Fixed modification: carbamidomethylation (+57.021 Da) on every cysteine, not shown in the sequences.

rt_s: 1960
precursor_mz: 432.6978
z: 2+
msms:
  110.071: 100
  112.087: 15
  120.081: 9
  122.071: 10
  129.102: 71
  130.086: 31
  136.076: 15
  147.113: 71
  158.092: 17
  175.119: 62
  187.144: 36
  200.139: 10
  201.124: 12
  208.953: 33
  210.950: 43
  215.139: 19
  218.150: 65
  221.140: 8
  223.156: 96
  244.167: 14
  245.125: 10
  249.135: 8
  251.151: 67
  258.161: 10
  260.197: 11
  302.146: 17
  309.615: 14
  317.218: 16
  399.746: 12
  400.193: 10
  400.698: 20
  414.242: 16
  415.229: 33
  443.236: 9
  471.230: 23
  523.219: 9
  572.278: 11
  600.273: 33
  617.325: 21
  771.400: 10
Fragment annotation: {"112.087": "imm. R-NH3", "201.124": "y2-CH4SO", "400.193": "b4", "400.698": "precursor-CH4SO++", "443.236": "a5", "471.230": "b5", "572.278": "a6", "600.273": "b6"}
Putative IDs:
  RGDAAEM[+15.9949]V [possible, 55%]
  something unlisted [possible, 45%]
Neutral mass: 863.381 Da

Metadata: Cleaved with trypsin. MS/MS on Orbitrap Exploris 480, fragmentation by HCD.